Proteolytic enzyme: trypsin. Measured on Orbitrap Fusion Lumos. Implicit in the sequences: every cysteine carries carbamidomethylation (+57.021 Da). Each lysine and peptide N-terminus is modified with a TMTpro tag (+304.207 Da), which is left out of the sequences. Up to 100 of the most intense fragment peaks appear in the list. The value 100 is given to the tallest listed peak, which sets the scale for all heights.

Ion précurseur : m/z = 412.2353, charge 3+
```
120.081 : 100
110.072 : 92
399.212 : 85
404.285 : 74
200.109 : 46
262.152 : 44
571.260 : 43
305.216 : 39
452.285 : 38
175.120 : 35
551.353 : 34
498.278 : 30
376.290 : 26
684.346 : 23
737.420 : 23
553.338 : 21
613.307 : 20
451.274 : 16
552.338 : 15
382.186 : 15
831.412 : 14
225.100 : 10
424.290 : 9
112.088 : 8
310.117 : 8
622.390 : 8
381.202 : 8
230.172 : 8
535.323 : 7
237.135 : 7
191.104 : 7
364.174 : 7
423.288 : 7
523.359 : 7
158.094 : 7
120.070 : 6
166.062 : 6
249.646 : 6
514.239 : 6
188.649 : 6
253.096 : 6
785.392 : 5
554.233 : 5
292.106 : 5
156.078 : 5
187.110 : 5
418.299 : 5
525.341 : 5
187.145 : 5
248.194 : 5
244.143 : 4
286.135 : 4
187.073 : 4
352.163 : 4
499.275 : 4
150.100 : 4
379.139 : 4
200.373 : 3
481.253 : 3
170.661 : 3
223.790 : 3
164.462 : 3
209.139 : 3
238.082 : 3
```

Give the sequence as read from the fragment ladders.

The precursor has m/z 412.2353 and charge 3+, which gives a neutral mass of 1233.684 Da.

The y series goes from the C-terminus, and its starting value is water plus a proton (19.018):
y1 175.120: +156.102 = R
y2 262.152: +87.032 = S
y3 399.212: +137.060 = H
y4 498.278: +99.066 = V
y5 613.307: +115.029 = D
y6 684.346: +71.039 = A
y7 831.412: +147.066 = F
Final y -> MH+: 403.28 = V with the terminal +304.21

Stepping through the b ions from the N-terminus, beginning from a proton (1.007):
b1 404.285: +403.278 = V with the terminal +304.21
b2 551.353: +147.068 = F
b3 622.390: +71.037 = A
b4 737.420: +115.030 = D

So the match is VFADVHSR, and its mass works out to 1233.679 Da.

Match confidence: 99%
Identified fragments:
- imm F, 120.081
- imm H, 110.072
- y3, 399.212
- b1, 404.285
- y3 2+, 200.109
- y2, 262.152
- cleaved tag, 305.216
- y1, 175.120
- b2, 551.353
- y4, 498.278
- a1, 376.290
- y6, 684.346
- b4, 737.420
- y5, 613.307
- y3-NH3, 382.186
- y7, 831.412
- HS internal, 225.100
- imm R-NH3, 112.088
- b3, 622.390
- y3-H2O, 381.202
- VH internal, 237.135
- y3-H2O 2+, 191.104
- a2, 523.359
- y1-NH3, 158.094
- y4 2+, 249.646
- y2-H2O, 244.143
- AD internal, 187.073
- DVH internal, 352.163
- y4-NH3, 481.253
- VH-CO internal, 209.139